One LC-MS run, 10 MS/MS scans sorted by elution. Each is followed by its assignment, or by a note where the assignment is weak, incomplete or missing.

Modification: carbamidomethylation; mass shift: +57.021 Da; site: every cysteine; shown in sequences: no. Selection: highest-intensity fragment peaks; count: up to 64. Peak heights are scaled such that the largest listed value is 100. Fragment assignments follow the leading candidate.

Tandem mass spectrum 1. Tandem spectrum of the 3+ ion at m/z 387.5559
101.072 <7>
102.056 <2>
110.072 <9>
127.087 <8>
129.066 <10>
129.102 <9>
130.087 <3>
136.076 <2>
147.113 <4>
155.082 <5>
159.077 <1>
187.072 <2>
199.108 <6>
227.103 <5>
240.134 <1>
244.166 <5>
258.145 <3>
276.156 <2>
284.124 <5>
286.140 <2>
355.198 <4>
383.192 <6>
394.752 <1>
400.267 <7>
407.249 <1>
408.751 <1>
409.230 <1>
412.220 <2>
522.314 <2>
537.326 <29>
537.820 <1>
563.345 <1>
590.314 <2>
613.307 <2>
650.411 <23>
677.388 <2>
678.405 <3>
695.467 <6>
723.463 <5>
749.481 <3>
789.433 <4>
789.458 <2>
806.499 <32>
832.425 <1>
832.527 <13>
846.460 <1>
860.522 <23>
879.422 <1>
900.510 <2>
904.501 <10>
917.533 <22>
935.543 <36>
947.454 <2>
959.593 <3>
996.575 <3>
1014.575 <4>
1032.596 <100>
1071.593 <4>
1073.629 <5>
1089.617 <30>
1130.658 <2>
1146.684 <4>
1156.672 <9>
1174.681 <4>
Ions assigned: 147.113: y1 +K, 244.166: y2 +P, 400.267: y3 +R, 537.326: y4 +H, 650.411: y5 +I, 749.481: y6 +V, 806.499: y7 +G, 935.543: y8 +E, 1032.596: y9 +P, 1089.617: y10 +G, 129.066: b2 +AG, 129.102: y1-H2O, 130.087: y1-NH3, 917.533: y8-H2O, 101.072: a2, 127.087: int(GP-CO), 155.082: int(GP), 159.077: int(EG-CO), 187.072: int(EG), 199.108: int(PE-CO), 227.103: int(PE), 284.124: int(GPE), 286.140: int(EGV), 383.192: int(PEGV), 407.249: int(IHR), 102.056: Imm-E, 110.072: Imm-H
ID: AGPEGVIHRPK
Assignment confidence: high
Elemental formula: C51H85N17O14
Residues whose order the peaks leave open: none

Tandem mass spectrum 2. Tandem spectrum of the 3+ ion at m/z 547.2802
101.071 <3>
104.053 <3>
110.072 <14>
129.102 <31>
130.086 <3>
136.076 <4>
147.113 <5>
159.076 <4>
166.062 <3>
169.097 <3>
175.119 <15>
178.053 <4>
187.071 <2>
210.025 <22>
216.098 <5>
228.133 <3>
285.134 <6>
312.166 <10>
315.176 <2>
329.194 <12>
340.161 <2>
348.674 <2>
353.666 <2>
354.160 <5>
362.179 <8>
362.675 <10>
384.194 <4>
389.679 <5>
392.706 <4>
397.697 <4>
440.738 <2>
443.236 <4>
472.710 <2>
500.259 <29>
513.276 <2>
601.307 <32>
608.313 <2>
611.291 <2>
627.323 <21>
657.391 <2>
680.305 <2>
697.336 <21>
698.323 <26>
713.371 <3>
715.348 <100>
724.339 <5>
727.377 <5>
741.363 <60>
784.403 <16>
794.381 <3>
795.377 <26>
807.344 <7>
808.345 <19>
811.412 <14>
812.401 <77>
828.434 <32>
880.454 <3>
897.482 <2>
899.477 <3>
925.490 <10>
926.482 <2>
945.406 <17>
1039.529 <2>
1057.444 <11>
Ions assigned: 175.119: y1 +R, 329.194: y3 +PG, 443.236: y4 +N, 500.259: y5 +G, 601.307: y6 +T, 715.348: y7 +N, 828.434: y8 +L, 899.477: y9 +A, 513.276: b4, 627.323: b5 +N, 741.363: b6 +N, 812.401: b7 +A, 925.490: b8 +L, 1039.529: b9 +N, 312.166: y3-NH3, 697.336: y7-H2O, 698.323: y7-NH3, 811.412: y8-NH3, 724.339: b6-NH3, 362.179: b6-H2O++, 362.675: b6-NH3++, 795.377: b7-NH3, 397.697: b7-H2O++, 101.071: a1, 713.371: a6, 784.403: a7, 159.076: int(TG), 216.098: int(NT), 228.133: int(LN)
ID: QREVNNALNTGNPGR
Assignment confidence: high
Elemental formula: C65H110N26O24
Residues whose order the peaks leave open: Q1-V4, P13-G14

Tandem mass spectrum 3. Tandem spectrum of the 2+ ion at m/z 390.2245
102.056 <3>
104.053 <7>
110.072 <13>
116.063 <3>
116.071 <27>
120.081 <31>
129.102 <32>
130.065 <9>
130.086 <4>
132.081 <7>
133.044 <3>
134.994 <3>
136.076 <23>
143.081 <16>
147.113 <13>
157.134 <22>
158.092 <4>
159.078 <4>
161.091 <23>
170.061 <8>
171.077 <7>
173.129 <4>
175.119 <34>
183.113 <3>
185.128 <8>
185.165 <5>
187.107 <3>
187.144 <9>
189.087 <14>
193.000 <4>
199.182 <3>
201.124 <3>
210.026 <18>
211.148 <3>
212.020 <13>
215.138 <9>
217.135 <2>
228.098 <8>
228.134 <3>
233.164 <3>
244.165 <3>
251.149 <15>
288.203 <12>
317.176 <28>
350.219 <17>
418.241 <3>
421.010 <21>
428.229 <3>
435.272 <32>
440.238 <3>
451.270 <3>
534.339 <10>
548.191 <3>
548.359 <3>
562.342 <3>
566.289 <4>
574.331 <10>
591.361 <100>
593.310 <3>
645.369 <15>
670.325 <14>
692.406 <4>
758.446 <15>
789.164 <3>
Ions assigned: 175.119: y1 +R, 288.203: y2 +L, 435.272: y3 +F, 534.339: y4 +V, 591.361: y5 +G, 692.406: y6 +T, 189.087: b2 +ST, 158.092: y1-NH3, 418.241: y3-NH3, 574.331: y5-NH3, 171.077: b2-H2O, 228.098: b3-H2O, 161.091: a2, 120.081: Imm-F
ID: STGVFLR
Assignment confidence: high
Elemental formula: C35H58N10O10
Residues whose order the peaks leave open: none

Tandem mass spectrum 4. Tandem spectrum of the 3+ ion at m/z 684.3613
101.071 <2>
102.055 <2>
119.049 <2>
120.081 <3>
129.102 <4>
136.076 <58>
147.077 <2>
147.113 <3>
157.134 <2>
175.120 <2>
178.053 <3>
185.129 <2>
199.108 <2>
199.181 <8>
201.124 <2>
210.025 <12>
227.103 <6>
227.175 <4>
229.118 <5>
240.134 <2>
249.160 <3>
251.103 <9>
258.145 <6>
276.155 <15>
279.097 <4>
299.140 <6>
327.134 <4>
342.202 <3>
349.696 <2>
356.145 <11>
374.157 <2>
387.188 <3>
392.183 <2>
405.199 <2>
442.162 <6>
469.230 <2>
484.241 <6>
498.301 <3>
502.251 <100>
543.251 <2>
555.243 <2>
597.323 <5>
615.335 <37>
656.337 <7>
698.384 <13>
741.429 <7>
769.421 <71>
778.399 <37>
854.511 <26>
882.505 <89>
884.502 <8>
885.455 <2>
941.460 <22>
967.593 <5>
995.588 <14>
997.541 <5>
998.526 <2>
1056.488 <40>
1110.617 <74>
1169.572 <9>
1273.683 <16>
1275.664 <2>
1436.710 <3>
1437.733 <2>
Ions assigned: 147.113: y1 +K, 276.155: y2 +E, 405.199: y3 +E, 502.251: y4 +P, 615.335: y5 +L, 778.399: y6 +Y, 941.460: y7 +Y, 1056.488: y8 +D, 1169.572: y9 +L, 227.175: b2 +LL, 342.202: b3 +D, 498.301: b4 +R, 698.384: b6 +AE, 349.696: b6++, 769.421: b7 +A, 882.505: b8 +L, 995.588: b9 +L, 1110.617: b10 +D, 1273.683: b11 +Y, 129.102: y1-H2O, 258.145: y2-H2O, 387.188: y3-H2O, 484.241: y4-H2O, 597.323: y5-H2O, 199.181: a2, 741.429: a7, 854.511: a8, 967.593: a9, 157.134: int(AL-CO), 185.129: int(AL), 199.108: int(PE-CO), 201.124: int(LD-CO), 227.103: int(PE), 229.118: int(LD), 251.103: int(DY-CO), 279.097: int(DY), 299.140: int(YY-CO), 327.134: int(YY), 356.145: int(PEE), 392.183: int(LDY), 442.162: int(DYY), 469.230: int(LPEE), 555.243: int(LDYY), 102.055: Imm-E, 136.076: Imm-Y
ID: LLDRAEALLDYYLPEEK
Assignment confidence: high
Elemental formula: C94H147N21O30
Residues whose order the peaks leave open: A5-E6

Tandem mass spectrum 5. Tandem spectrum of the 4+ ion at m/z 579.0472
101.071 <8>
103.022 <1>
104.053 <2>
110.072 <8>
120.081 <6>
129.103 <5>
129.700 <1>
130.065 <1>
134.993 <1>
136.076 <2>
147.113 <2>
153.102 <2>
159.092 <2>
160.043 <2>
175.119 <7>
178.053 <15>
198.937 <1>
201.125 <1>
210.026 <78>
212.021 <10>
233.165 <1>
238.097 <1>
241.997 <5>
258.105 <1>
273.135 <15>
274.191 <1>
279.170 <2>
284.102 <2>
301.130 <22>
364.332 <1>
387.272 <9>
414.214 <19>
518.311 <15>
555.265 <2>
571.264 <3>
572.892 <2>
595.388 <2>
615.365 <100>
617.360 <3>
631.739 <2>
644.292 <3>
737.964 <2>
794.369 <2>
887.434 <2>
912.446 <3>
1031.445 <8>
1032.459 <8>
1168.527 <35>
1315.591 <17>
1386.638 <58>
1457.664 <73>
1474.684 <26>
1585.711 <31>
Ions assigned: 175.119: y1 +R, 274.191: y2 +V, 387.272: y3 +L, 518.311: y4 +M, 615.365: y5 +P, 571.264: b5, 1168.527: b10, 1315.591: b11 +F, 1386.638: b12 +A, 1457.664: b13 +A, 1585.711: b14 +Q, 101.071: Imm-Q, 104.053: Imm-M, 110.072: Imm-H, 120.081: Imm-F
ID: DRAPMMDTIHFAAQLPMLVR
Assignment confidence: high
Elemental formula: C101H165N29O27S3
Residues whose order the peaks leave open: D1-M5, M6-H10

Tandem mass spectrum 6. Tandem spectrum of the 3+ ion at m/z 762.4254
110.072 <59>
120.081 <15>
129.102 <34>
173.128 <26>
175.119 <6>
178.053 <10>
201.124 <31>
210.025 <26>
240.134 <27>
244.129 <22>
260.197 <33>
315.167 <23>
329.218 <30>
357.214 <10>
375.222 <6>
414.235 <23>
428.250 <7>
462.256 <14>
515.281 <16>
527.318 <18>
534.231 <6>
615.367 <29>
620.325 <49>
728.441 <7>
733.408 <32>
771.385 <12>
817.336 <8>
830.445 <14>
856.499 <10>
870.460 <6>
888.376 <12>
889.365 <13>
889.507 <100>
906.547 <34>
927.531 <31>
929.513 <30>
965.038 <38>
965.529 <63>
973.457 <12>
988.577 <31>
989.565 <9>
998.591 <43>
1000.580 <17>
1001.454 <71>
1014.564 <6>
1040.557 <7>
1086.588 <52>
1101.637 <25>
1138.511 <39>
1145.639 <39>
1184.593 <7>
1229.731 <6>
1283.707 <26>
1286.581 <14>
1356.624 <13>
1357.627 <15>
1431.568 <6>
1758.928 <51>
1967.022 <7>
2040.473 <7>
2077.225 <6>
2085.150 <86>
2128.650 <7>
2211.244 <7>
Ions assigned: 260.197: y2 +LK, 375.222: y3 +D, 462.256: y4 +S, 620.325: y6 +SA, 733.408: y7 +I, 889.507: y9 +GV, 988.577: y10 +V, 1101.637: y11 +L, 1229.731: y12 +K, 615.367: y12++, 830.445: y16++, 1758.928: y17 +V, 929.513: y18++ +V, 965.038: y19++ +A, 1014.564: y20++ +V, 2085.150: y21 +G, 1086.588: y22++ +S, 201.124: b2 +IS, 357.214: b4 +GV, 428.250: b5 +A, 527.318: b6 +V, 870.460: b9 +VDE, 129.102: y1-H2O, 515.281: y5-H2O, 240.134: b3-H2O, 173.128: a2, 329.218: a4, 244.129: int(SGV), 315.167: int(EGK)
ID: ISGVAVVDEEGKLVGVISASDLK
Assignment confidence: high
Elemental formula: C100H173N25O35
Residues whose order the peaks leave open: D8-E9, E10-G11, G15-V16, S18-A19, L22-K23

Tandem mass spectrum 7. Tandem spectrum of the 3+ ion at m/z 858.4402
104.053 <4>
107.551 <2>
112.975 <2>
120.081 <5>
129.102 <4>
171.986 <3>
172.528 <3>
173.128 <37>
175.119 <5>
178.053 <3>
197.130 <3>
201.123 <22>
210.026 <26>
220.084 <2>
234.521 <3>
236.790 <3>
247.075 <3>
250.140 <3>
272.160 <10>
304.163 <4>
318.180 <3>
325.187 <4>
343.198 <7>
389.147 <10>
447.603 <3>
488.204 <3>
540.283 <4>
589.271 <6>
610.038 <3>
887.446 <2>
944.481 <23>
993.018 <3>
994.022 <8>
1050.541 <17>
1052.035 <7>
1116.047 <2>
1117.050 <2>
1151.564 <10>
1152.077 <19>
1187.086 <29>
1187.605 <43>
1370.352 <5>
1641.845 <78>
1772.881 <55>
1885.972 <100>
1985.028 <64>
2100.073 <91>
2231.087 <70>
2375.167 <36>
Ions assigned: 175.119: y1 +R, 304.163: y2 +E, 1641.845: y15, 1772.881: y16 +M, 1885.972: y17 +L, 993.018: y18++ +V, 2100.073: y19 +D, 1050.541: y19++, 2231.087: y20 +M, 1116.047: y20++, 1151.564: y21++ +A, 1187.086: y22++ +A, 201.123: b2 +TV, 272.160: b3 +A, 343.198: b4 +A, 589.271: b6 +MD, 1985.028: b20, 325.187: b4-H2O, 173.128: a2, 247.075: int(MD), 389.147: int(AAMD), 104.053: Imm-M
ID: TVAAMDVLMPTLGELIGGSQREER
Assignment confidence: fairly high
Elemental formula: C108H185N31O37S2
Residues whose order the peaks leave open: T1-V2, P10-Q20, R21-E22

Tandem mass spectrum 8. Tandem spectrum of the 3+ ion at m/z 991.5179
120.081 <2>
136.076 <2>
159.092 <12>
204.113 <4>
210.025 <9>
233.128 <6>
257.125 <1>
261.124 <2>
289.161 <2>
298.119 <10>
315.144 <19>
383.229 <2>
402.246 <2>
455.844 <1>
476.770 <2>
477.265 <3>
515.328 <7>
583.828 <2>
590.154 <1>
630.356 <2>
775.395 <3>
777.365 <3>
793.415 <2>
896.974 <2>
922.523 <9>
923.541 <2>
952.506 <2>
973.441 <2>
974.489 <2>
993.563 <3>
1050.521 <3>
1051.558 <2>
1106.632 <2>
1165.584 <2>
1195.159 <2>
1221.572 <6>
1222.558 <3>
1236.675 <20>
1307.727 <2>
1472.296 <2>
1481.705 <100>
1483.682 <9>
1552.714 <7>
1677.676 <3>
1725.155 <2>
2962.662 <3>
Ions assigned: 289.161: y2 +NR, 402.246: y3 +L, 515.328: y4 +L, 630.356: y5 +D, 793.415: y6 +Y, 1050.521: y8 +EQ, 1221.572: y10 +GN, 1481.705: y12 +PY, 1552.714: y13 +A, 315.144: b2 +WQ, 1236.675: b12, 1307.727: b13 +A, 298.119: b2-NH3, 233.128: int(PY-CO), 257.125: int(NAA), 261.124: int(PY), 383.229: int(PALT), 136.076: Imm-Y, 159.092: Imm-W
ID: WQPALTLAAVNAALAPYGNEQYDLLNR
Assignment confidence: fairly high
Elemental formula: C135H206N36O40
Residues whose order the peaks leave open: W1-Q2, P3-A12, P16-Y17, G18-N19, E20-Q21, N26-R27

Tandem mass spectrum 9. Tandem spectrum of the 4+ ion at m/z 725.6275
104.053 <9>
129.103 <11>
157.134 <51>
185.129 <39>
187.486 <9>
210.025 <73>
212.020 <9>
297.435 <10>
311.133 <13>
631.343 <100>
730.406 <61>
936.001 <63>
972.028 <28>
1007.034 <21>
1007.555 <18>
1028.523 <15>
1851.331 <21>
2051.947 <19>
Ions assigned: 631.343: y7, 730.406: y8 +V, 936.001: y19++, 1007.034: y21++ +AA, 185.129: b2 +AI, 129.103: y1-H2O, 157.134: a2
ID: AISESEAAQAAGETLEVAKEAIVGAADAVK
Assignment confidence: low

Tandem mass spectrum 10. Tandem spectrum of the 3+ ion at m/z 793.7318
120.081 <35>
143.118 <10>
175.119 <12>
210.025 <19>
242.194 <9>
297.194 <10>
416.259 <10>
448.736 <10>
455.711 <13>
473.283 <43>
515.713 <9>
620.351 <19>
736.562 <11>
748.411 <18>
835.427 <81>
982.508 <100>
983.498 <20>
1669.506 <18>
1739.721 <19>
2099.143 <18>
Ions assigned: 175.119: y1 +R, 416.259: y4 +AVA, 473.283: y5 +G, 620.351: y6 +F, 748.411: y7 +Q, 982.508: y9 +FS, 143.118: a2, 120.081: Imm-F
ID: GLPEDATIDSVEAVFSQFGAVAR
Assignment confidence: fairly high
Elemental formula: C105H163N27O36
Residues whose order the peaks leave open: G1-V14, F15-S16, A20-A22

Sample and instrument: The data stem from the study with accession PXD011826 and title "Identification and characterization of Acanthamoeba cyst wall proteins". The origin of the sample is Acanthamoeba castellanii str. Neff. Cysts bead-beaten, cyst walls purified on Percoll gradient and membrane filtration, reduced, alkylated, trypsin or chymotrypsin digestion; C18 nanoUPLC, 2-40% ACN gradient 40 or 90 min, Q Exactive or Q Exactive HF, data-dependent. Experimental condition: strain: Neff; material: purified mature cyst walls. enzyme=trypsin.